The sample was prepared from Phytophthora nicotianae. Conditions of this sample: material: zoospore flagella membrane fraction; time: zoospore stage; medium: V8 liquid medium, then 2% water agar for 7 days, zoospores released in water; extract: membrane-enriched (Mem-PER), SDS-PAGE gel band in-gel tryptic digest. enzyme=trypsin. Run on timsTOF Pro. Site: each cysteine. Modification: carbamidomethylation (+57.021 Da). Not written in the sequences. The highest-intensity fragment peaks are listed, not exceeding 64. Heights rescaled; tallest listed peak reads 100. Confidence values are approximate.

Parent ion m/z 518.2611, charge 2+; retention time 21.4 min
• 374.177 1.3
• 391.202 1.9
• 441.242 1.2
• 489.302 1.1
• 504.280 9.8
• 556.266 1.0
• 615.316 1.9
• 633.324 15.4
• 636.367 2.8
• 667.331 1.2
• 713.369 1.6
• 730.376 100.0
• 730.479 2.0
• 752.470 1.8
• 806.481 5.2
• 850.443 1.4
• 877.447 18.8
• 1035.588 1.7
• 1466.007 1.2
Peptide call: SAFPEITDR
Assignment confidence: firm, 99%
Elemental formula: C45H70N12O16 | Monoisotopic mass: 1034.5033 Da | Mass error: +4.2 ppm | Matched intensity: 85% | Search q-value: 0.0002 | Residues whose order the peaks leave open: S1-A2, I6-R9
Ion assignments:
• 374.177 1.3 unknown
• 391.202 1.9 unknown
• 441.242 1.2 unknown
• 489.302 1.1 unknown
• 504.280 9.8 y4
• 556.266 1.0 unknown
• 615.316 1.9 y5-18
• 633.324 15.4 y5
• 636.367 2.8 unknown
• 667.331 1.2 unknown
• 713.369 1.6 unknown
• 730.376 100.0 y6
• 730.479 2.0 unknown
• 752.470 1.8 unknown
• 806.481 5.2 unknown
• 850.443 1.4 unknown
• 877.447 18.8 y7
• 1035.588 1.7 unknown
• 1466.007 1.2 unknown